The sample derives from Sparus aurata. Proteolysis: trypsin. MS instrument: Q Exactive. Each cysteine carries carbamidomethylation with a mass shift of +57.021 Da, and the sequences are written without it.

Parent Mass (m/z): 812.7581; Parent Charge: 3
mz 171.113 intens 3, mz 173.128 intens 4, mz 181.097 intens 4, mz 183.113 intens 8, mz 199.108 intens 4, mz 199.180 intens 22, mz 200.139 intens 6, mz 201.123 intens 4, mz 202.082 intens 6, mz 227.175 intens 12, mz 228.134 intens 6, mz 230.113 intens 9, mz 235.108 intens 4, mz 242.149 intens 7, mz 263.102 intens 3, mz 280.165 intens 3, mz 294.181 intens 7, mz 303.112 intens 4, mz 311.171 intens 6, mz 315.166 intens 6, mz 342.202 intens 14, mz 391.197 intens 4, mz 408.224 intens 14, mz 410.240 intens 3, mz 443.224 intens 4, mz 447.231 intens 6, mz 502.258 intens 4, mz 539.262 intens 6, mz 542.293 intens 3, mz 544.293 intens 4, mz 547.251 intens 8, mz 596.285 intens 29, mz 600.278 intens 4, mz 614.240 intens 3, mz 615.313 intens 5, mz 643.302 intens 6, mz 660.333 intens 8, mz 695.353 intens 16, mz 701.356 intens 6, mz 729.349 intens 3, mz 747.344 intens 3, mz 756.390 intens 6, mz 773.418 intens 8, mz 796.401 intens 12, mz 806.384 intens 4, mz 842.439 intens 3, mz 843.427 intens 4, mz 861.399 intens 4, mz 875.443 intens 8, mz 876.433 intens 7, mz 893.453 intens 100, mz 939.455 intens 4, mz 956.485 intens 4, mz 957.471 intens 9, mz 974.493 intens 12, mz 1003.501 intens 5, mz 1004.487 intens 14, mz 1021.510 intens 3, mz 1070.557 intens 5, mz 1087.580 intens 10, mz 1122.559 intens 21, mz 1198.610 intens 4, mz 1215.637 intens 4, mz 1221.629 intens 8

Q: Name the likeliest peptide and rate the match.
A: LLDFGNLSNLQVTQPTVGMNFK
Posterior probability: 0.99
Alternatives: none found

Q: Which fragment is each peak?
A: y2 294.181; y3 408.224; y4 539.262; y5 596.285; y6 695.353; y7 796.401; y8 893.453; y8²⁺ 447.231; y9 1021.510; y10 1122.559; y11 1221.629; b2 227.175; b3 342.202; b6 660.333; b7 773.418; b9 974.493; b10 1087.580; b11 1215.637; y3-NH3 391.197; y8-H2O 875.443; y8-NH3 876.433; y9-H2O 1003.501; y9-NH3 1004.487; y9-H2O²⁺ 502.258; b6-NH3 643.302; b7-NH3 756.390; b8-H2O 842.439; b8-NH3 843.427; b9-H2O 956.485; b9-NH3 957.471; b10-NH3 1070.557; b11-NH3 1198.610; a2 199.180; int. PT-CO 171.113; int. LS-CO 173.128; int. PT-H2O 181.097; int. LS-H2O 183.113; int. PT 199.108; int. NL-CO 200.139; int. LS 201.123; int. SN 202.082; int. NL 228.134; int. TQ 230.113; int. DF-CO 235.108; int. LQ 242.149; int. DF 263.102; int. GMN 303.112; int. NLS 315.166; int. SNLQ 443.224; int. PTVGMN 600.278

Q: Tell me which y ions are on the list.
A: y2, y3, y4, y5, y6, y7, y8, y9, y10 and y11.

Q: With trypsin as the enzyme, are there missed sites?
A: Zero missed sites.